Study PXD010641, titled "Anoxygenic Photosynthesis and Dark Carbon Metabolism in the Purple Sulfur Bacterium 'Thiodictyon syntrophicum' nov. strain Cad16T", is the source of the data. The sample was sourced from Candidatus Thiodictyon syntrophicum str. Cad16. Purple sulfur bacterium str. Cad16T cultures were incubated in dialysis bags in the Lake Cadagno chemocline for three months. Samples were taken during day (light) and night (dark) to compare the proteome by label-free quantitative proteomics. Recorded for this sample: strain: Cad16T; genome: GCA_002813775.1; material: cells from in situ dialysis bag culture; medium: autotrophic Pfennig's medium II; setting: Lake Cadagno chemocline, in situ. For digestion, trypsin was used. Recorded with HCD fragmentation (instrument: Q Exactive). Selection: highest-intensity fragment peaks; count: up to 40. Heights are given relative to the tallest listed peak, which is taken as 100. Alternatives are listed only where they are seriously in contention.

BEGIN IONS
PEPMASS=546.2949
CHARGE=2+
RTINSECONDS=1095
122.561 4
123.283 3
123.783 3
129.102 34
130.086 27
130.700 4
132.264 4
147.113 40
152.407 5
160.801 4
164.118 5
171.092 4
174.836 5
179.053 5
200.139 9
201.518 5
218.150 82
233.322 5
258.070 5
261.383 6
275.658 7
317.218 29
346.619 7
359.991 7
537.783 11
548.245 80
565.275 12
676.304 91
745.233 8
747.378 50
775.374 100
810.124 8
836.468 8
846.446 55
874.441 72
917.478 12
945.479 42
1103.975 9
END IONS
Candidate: RFEDQVVAK [high]
Modifications: none
Molecular formula: C48H78N14O15
Precursor mass error: -1.7 ppm
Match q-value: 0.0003
Protein's organism: Candidatus Thiodictyon
Peak annotations:
b6 775.374
b5 676.304
y2 218.150
b4 548.245
b7 874.441
a7 846.446
a6 747.378
b8 945.479
y1 147.113
y1-H2O 129.102
y3 317.218
y1-NH3 130.086
y8-H2O 917.478
prec-NH3²⁺ 537.783
y2-H2O 200.139